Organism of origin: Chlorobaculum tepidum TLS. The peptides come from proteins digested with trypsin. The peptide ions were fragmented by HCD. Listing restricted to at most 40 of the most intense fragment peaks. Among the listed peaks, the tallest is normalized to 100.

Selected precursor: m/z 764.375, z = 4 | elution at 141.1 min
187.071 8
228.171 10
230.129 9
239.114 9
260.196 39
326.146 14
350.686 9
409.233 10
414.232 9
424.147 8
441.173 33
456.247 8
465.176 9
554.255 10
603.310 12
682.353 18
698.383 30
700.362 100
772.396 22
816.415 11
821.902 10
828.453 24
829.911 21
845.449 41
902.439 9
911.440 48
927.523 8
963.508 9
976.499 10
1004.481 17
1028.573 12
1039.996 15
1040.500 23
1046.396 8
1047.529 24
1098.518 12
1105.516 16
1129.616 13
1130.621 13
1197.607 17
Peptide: VKGEIGNFMAWYDYNHTTVKPGGNDIK
Confidence: very strong, 99%
Backbone bonds with an ion: 16 of 26; Species: Chlorobaculum tepidum
Annotation:
y2	260.196
y6	603.310
y7	700.362
y7(2+)	350.686
y8	828.453
y9	927.523
y10	1028.573
y11	1129.616
y14(2+)	772.396
y15(2+)	829.911
y16(2+)	911.440
y17(2+)	1004.481
y18(2+)	1039.996
y19(2+)	1105.516
b2	228.171
b4	414.232
b7	698.383
b8	845.449
b9	976.499
b10	1047.529
y7-H2O	682.353
y16-H2O(2+)	902.439
int. GE	187.071
int. HT	239.114
int. PGGN	326.146
int. PGGND	441.173
int. WYD	465.176
int. PGGNDI	554.255
y18(2+) M+1	1040.500
y11 M+1	1130.621